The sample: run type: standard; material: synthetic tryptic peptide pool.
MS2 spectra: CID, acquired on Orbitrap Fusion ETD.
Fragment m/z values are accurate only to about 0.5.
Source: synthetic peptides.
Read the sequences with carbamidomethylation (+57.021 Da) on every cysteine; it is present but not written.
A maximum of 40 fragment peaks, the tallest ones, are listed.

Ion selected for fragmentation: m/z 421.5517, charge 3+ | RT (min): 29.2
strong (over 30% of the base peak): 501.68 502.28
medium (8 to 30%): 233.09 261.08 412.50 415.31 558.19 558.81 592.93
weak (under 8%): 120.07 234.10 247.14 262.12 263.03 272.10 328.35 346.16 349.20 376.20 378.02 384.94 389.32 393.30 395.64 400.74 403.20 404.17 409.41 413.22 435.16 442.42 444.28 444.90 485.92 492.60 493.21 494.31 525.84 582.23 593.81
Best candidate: FLDSSGYFAKK
Posterior probability: 99%
Theoretical neutral mass: 1261.6343 Da
Precursor mass error: -0.8 ppm
Share of listed intensity explained: 48%
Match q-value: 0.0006
Measured neutral mass: 1261.633 Da
Residues the ladder does not order: S5-F8, A9-K11
Assignments:
501.68  y9++
233.09  a2+
558.19  y10++
261.08  b2+
444.28  y8++
400.74  y7++
346.16  y3+
376.20  b3+